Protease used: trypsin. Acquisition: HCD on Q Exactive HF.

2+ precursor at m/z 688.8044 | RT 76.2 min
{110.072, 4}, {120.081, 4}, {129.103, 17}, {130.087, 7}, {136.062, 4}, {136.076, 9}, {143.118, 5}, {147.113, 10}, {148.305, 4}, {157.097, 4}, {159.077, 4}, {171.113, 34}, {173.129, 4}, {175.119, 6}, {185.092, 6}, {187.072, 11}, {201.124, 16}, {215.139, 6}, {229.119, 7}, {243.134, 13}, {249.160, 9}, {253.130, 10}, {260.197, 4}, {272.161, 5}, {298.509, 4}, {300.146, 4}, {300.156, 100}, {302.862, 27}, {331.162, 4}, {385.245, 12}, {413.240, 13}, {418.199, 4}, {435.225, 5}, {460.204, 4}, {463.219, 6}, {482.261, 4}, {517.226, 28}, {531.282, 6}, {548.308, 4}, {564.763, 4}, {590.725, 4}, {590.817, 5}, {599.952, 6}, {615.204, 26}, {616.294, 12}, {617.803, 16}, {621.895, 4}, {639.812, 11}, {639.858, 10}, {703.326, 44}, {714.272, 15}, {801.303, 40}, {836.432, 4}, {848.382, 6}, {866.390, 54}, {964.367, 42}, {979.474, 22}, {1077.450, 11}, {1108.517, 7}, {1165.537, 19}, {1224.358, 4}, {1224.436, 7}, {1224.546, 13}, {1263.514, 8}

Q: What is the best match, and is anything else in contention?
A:
1) LGELYSVGES[Phospho]DK: confident

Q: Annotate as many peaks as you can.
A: y1-H2O at 129.103; y1-NH3 at 130.087; imm. Y at 136.076; a2 at 143.118; y1 at 147.113; internal-VG at 157.097; internal-GE-CO at 159.077; b2 at 171.113; internal-GE at 187.072; internal-EL-CO at 215.139; internal-EL at 243.134; a3 at 272.161; b3 at 300.156; y3-H3PO4 at 331.162; a4 at 385.245; b4 at 413.240; y4-H3PO4 at 460.204; internal-GELY at 463.219; y5-H3PO4 at 517.226; y5 at 615.204; y6-H3PO4 at 616.294; p-H3PO4 2+ at 639.812; y7-H3PO4 at 703.326; y6 at 714.272; y7 at 801.303; y8-H3PO4 at 866.390; y8 at 964.367; y9-H3PO4 at 979.474; y9 at 1077.450; y10-H3PO4 at 1108.517; y11-H3PO4 at 1165.537; y11 at 1263.514

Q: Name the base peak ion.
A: What appears at m/z 300.156 is b3, namely the first 3 residues (LGE), charge 1+.

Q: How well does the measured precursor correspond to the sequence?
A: The theoretical value, m/z 688.8027, yields a relative error of +2.5 ppm.

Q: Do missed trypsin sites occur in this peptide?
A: No missed cleavages.